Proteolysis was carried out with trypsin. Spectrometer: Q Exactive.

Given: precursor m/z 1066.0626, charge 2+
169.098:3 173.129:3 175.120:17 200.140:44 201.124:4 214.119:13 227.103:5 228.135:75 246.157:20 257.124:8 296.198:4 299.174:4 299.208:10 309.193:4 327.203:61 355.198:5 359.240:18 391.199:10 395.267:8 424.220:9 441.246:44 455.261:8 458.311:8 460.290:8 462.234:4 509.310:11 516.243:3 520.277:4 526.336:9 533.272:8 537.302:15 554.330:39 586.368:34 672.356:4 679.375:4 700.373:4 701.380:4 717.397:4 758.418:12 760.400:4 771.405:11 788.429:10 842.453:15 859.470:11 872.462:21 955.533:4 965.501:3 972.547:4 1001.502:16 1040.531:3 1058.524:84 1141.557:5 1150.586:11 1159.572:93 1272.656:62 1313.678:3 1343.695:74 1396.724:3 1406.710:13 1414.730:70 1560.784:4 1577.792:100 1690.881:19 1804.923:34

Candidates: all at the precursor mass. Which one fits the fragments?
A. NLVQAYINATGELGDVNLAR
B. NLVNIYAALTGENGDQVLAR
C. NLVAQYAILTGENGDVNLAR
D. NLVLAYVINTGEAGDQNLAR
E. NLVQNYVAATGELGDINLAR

Final answer: B, NLVNIYAALTGENGDQVLAR.

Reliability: 0.99
Marked peaks:
175.120	y1
200.140	a2
214.119	internal VN
228.135	b2
246.157	y2
299.208	a3
309.193	b3-H2O
327.203	b3
359.240	y3
391.199	internal NIY
424.220	b4-NH3
441.246	b4
458.311	y4
462.234	internal NIYA
526.336	a5
537.302	b5-NH3
554.330	b5
586.368	y5
672.356	y13²⁺
700.373	b6-NH3
717.397	b6
758.418	y7
771.405	b7-NH3
788.429	b7
859.470	b8
872.462	y8
955.533	b9-NH3
972.547	b9
1001.502	y9
1058.524	y10
1141.557	y11-H2O
1159.572	y11
1272.656	y12
1343.695	y13
1396.724	y14-H2O
1414.730	y14
1577.792	y15
1690.881	y16
1804.923	y17